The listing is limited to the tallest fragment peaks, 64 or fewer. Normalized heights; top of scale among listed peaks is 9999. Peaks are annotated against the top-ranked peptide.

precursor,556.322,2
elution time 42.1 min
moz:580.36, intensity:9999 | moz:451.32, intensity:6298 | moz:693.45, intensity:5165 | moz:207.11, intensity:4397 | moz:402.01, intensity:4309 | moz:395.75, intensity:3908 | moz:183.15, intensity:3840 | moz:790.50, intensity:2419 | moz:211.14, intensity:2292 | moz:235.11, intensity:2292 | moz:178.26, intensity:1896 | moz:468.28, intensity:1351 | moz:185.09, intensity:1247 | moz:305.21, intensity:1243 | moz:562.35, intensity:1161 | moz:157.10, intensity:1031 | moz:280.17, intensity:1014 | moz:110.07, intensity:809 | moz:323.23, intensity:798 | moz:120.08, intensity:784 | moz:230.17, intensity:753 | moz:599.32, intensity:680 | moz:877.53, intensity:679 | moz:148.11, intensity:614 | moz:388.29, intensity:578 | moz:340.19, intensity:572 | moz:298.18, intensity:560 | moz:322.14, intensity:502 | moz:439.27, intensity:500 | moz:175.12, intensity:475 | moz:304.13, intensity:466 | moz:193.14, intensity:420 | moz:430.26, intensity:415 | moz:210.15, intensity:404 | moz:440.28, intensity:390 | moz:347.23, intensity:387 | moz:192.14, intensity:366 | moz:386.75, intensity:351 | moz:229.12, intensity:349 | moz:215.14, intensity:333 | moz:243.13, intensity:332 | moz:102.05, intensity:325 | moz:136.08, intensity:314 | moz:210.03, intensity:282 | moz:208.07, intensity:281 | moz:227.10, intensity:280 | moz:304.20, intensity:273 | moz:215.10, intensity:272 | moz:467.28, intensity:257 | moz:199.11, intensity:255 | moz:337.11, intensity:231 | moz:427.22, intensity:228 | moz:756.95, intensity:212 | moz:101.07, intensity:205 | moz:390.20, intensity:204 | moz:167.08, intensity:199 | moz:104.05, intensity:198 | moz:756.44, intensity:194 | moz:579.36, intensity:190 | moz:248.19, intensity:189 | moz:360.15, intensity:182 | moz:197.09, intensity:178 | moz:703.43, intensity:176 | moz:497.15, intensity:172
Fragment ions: y1 +K(tmtpro) = 451.32, y2 +E = 580.36, y3 +L = 693.45, y4 +P = 790.50, y4++ = 395.75, y5 +S = 877.53, y5++ = 439.27, b2 +SF = 235.11, b3 +S = 322.14, y2-H2O = 562.35, y4-H2O++ = 386.75, y5-H2O++ = 430.26, b3-H2O = 304.13, a2 = 207.11, SP-CO internal = 157.10, SP-H2O internal = 167.08, PL-CO internal = 183.15, SP internal = 185.09, PL internal = 211.14, LE-CO internal = 215.14, LE internal = 243.13, SPL-H2O internal = 280.17, SPL internal = 298.18, PLE internal = 340.19, SPLE internal = 427.22, imm(E) = 102.05, imm(F) = 120.08, cleaved tag = 305.21
Assignment: SFSPLEK(tmtpro)
Conf.: confident
Other contenders: n/a
Modified residues: a TMTpro tag on K7
Molecular formula: C45[13C]7H83N9[15N]2O15
Calculated mass: 1110.6246 Da
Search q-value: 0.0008
From protein: Sarcalumenin (Srl, Q7TQ48)
Residues: 157-163
Precursor neutral mass: 1110.629 Da

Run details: Material from Mus musculus was analysed. Conditions of this sample: material: heart. Enzyme: trypsin. Precursors were fragmented using HCD; instrument: Orbitrap Fusion Lumos.